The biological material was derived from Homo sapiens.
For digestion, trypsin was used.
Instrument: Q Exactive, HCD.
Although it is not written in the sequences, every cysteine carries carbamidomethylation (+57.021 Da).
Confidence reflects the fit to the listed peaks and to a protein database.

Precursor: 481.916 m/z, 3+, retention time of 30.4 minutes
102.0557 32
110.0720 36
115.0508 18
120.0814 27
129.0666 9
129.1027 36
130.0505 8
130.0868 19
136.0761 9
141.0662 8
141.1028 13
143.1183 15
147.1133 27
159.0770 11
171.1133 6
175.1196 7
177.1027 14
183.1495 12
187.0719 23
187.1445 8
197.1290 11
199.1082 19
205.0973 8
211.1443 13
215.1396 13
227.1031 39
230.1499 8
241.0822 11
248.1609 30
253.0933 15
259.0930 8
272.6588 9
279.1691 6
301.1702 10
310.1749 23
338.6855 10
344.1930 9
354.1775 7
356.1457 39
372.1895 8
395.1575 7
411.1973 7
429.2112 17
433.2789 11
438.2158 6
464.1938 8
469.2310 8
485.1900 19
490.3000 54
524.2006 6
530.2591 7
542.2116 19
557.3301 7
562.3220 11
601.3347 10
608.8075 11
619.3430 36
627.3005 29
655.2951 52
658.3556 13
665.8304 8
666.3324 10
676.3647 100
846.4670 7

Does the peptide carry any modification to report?
Yes. The peptide carries the following: a diglycine remnant of ubiquitin on K10.

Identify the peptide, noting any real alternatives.
LPEEEGLGEK(+114.04)TK
ID confidence: 99%
Runners-up: none in contention

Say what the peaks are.
102.0557 = E immonium, 129.1027 = y1-18, 130.0868 = y1-17, 143.1183 = int(GL-28), 147.1133 = y1, 159.0770 = int(EG-28), 171.1133 = int(GL), 183.1495 = a2, 187.0719 = int(EG), 199.1082 = int(PE-28), 211.1443 = b2, 227.1031 = int(PE), 230.1499 = y2-18, 241.0822 = int(EE-18), 248.1609 = y2, 259.0930 = int(EE), 301.1702 = y4-18(2+), 310.1749 = y4(2+), 338.6855 = y5(2+), 344.1930 = int(K(+114.04)T), 354.1775 = int(EK(+114.04)-18), 356.1457 = int(PEE), 372.1895 = int(EK(+114.04)), 411.1973 = int(GEK(+114.04)-18), 429.2112 = int(GEK(+114.04)), 469.2310 = b4, 485.1900 = int(PEEE), 490.3000 = y3, 530.2591 = int(GEK(+114.04)T), 542.2116 = int(PEEEG), 601.3347 = y4-18, 619.3430 = y4, 627.3005 = a6, 655.2951 = b6, 658.3556 = y5-18, 665.8304 = y11(2+), 666.3324 = y11(2+)+i, 676.3647 = y5, 846.4670 = y7